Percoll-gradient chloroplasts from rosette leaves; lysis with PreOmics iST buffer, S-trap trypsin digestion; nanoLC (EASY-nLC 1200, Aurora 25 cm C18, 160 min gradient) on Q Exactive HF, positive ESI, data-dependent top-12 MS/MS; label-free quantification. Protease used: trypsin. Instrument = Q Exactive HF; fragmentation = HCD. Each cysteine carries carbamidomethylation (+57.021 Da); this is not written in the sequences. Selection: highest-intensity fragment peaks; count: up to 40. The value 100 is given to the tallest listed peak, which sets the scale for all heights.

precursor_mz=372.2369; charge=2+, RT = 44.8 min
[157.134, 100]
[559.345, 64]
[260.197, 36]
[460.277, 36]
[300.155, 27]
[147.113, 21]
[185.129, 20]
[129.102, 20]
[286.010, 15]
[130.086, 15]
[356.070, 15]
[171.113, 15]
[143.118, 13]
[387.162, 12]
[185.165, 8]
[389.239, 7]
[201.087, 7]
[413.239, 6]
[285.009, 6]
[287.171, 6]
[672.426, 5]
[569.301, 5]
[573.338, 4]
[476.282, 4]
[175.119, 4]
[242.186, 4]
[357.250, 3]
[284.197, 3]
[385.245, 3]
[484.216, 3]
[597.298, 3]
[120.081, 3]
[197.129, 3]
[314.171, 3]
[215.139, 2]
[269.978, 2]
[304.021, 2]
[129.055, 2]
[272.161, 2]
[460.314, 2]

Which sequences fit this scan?
1. ALVAELK	0.99

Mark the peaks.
{"y1-H2O": 129.102, "y1-NH3": 130.086, "int(VA-CO)": 143.118, "y1": 147.113, "a2": 157.134, "int(VA)": 171.113, "b2": 185.129, "int(AE)": 201.087, "y2-H2O": 242.186, "y2": 260.197, "b3": 284.197, "int(VAE)": 300.155, "int(AEL)": 314.171, "y3": 389.239, "int(LVAE)": 413.239, "y4": 460.277, "y5": 559.345, "y6": 672.426}

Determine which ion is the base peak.
Ion a2 is the peak at m/z 157.134: the first 2 residues (AL), charge 1+, minus CO.

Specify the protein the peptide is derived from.
Chaperonin 60 subunit beta 3, chloroplastic (CPN60B3, C0Z361, Arabidopsis thaliana), residues 177 to 183 (shared; other genes: 3).

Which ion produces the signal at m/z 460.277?
It is y4 at m/z 460.277: the last 4 residues (AELK), charge 1+.